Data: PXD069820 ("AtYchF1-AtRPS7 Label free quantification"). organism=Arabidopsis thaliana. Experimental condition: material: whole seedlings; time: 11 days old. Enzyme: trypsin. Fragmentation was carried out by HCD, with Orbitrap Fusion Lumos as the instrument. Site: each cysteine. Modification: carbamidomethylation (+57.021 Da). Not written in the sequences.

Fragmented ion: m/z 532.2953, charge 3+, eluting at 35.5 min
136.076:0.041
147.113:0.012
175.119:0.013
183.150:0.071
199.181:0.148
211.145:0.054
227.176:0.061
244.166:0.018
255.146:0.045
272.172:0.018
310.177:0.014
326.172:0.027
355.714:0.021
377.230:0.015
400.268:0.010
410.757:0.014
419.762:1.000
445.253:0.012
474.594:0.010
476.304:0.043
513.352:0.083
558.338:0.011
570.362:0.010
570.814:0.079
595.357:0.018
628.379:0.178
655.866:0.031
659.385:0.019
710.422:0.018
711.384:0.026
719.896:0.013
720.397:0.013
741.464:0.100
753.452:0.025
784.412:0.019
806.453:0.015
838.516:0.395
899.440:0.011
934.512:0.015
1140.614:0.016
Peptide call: (carb)-IQGIPHLRPTEYK [0.40]
Measured neutral mass: 1593.864 Da
Peaks accounted for: 136.076 imm Y; 147.113 y1+; 310.177 y2+; 570.814 y9++; 655.866 y11++; 711.384 y12-NH3++; 719.896 y12++; 720.397 y12++ iso1; 1140.614 y9+